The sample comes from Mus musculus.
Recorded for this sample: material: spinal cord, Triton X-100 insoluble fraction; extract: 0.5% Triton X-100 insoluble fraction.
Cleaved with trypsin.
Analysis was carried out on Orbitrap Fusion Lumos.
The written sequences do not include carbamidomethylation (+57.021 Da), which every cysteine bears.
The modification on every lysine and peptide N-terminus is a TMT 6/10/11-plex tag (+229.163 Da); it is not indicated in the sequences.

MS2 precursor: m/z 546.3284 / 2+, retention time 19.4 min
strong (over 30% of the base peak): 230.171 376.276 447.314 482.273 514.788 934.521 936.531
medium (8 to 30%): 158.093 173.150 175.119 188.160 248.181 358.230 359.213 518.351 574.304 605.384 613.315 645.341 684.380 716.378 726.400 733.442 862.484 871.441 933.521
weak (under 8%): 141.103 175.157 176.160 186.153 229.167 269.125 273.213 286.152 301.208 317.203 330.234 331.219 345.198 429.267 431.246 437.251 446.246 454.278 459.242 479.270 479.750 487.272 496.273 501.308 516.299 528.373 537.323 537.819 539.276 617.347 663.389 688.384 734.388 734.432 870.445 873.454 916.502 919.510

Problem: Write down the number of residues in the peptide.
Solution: Residues: 7.

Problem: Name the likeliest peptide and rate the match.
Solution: AGQ[Deamidated]SAAK
Confidence: fairly confident
Other contenders: none

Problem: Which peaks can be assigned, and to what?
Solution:
whole tag	230.171
a_1	273.213
b_1	301.208
a_2	330.234
b_2	358.230
y_1	376.276
y_2	447.314
b_3	487.272
y_3	518.351
precursor-H2O^2	537.323
precursor-NH3^2	537.819
b_4	574.304
y_4	605.384
a_5	617.347
b_5	645.341
a_6	688.384
b_6	716.378
y_5	734.432

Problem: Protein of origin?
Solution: Tripeptidyl-peptidase 2 (Tpp2, Q64514), residues 984 to 990.